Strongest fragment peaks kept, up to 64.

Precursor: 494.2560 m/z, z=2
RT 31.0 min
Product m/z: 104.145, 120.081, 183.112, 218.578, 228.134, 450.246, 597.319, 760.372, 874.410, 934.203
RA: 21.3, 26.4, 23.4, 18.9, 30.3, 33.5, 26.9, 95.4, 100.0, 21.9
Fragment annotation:
y3 450.246
y4 597.319
y5 760.372
y6 874.410
b2 228.134
F immonium 120.081
Match: INYFFQR (99%)
Modifications: none
Chemical formula: C48H66N12O11
Monoisotopic mass: 986.4974 Da
Precursor mass error: +0.0 ppm
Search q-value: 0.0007
Protein: Hexamerin (ANN_14362, A0ABQ8SW37)
Location: 403-409
Measured neutral mass: 986.497 Da
Order not shown by the fragments: F5-R7

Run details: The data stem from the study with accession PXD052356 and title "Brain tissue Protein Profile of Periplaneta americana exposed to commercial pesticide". The sample analysed here came from Periplaneta americana. Conditions of this sample: material: brain tissue; treatment: commercial pesticide (Laxman Rekha). Proteins were cut into peptides with trypsin. Instrument: Q Exactive, HCD.